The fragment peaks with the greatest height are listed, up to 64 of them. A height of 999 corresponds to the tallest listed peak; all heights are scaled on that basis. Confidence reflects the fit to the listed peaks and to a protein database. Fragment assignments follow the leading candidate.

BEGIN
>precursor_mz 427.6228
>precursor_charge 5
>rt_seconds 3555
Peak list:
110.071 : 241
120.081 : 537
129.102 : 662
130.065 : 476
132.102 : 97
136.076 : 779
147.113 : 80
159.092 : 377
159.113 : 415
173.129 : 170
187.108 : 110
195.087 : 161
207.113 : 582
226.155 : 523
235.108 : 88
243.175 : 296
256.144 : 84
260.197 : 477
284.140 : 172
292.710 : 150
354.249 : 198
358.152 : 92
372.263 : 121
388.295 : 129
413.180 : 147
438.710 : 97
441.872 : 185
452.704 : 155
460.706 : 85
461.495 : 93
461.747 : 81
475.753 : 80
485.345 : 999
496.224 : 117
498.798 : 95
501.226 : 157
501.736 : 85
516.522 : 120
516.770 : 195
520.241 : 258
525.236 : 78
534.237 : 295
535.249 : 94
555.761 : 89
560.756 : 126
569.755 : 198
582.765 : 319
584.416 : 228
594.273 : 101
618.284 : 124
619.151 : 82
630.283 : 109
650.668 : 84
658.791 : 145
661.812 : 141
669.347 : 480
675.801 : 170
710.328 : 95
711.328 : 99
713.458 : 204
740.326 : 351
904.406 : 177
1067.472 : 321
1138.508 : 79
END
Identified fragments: 132.102: y1 +L, 260.197: y2 +K, 388.295: y3 +K, 485.345: y4 +P, 243.175: y4 2+, 584.416: y5 +V, 292.710: y5 2+, 713.458: y6 +E, 498.798: y8 2+ +PW, 235.108: b2 +AY, 904.406: b8, 452.704: b8 2+, 496.224: b9 2+ +S, 1138.508: b10 +F, 569.755: b10 2+, 618.284: b11 2+ +P, 711.328: b12 2+ +W, 560.756: b10-H2O 2+, 207.113: a2, 195.087: internal GH, 226.155: internal PK, 256.144: internal PW-CO, 284.140: internal PW, 354.249: internal PKK, 358.152: internal YGH, 413.180: internal PWE, 110.071: immonium H, 120.081: immonium F, 136.076: immonium Y, 159.092: immonium W
Sequence: AYGHFGRDSFPWEVPKKL, 99%
Chemical formula: C102H144N26O25
Theoretical neutral mass: 2133.0796 Da
Precursor error: -0.9 ppm
Explained intensity: 55%
Protein: S-adenosylmethionine synthase isoform type-2 (MAT2A, P31153)
Observed mass: 2133.078 Da

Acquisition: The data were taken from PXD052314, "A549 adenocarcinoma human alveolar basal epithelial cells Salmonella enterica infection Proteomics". Species listed for the study: Escherichia coli and Homo sapiens. The sample: strain: A549; material: cells. Enzyme: none (no digestion step). Acquired on Orbitrap Exploris 480 with HCD.